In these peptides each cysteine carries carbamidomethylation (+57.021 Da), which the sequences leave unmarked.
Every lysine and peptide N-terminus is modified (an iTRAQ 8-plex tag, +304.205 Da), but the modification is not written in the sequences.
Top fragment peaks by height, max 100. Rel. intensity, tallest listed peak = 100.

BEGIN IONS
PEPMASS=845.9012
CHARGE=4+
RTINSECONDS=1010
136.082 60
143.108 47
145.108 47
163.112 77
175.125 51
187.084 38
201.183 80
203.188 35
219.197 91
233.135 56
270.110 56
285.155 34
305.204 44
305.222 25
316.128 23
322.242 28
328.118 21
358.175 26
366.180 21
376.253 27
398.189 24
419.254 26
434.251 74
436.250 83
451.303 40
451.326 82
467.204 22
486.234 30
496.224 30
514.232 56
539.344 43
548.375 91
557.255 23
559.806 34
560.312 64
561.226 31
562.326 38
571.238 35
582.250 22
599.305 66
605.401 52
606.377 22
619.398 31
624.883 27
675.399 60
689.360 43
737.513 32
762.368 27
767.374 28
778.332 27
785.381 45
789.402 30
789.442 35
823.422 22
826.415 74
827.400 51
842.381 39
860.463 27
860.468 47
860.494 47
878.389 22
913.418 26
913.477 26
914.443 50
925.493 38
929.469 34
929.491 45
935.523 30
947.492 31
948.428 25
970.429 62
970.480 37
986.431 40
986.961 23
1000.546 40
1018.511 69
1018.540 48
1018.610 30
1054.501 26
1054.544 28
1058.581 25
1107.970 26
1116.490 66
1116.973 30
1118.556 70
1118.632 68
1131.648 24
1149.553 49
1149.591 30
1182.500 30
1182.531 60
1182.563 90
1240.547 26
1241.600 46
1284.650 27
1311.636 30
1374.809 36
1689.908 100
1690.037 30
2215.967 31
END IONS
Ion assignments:
y5 560.312
y6 +E 689.360
y7 +H 826.415
y8 +V 925.493
y9 +E 1054.544
y12 +AGE 1311.636
y14^3+ +DN 514.232
y16^2+ +SQ 878.389
y18^2+ +SE 986.431
y20^2+ +PY 1116.490
b1 +E 434.251
b3 +QL 675.399
b4 +N 789.442
b5 +A 860.468
b6 +S 947.492
b7 +A 1018.540
b8 +M 1149.591
y20-NH3^2+ 1107.970
b6-H2O 929.491
b7-H2O 1000.546
Peptide call: EQLNASAMPYSESQDNAGEEVHENSALR (confidence 99%)
Modifications: only the fixed ones | Matched intensity: 21% | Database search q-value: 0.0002 | Protein: AIG1-type G domain-containing protein (Ahy_A02g007260, A0A445EC73) | Location: 232-259 | Precursor neutral mass: 3379.576 Da | Order not shown by the fragments: Q2-L3, P9-Y10, S11-E12, S13-Q14, D15-N16, A17-E19, N24-R28

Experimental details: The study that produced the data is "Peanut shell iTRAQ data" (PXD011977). The sample derives from Arachis hypogaea. Experimental condition: run type: fraction series; material: shell; extract: high-pH reversed-phase peptide fraction; itraq channels: mixed treatment conditions. Enzymatic digestion was performed using trypsin. The instrument in this experiment was TripleTOF 5600.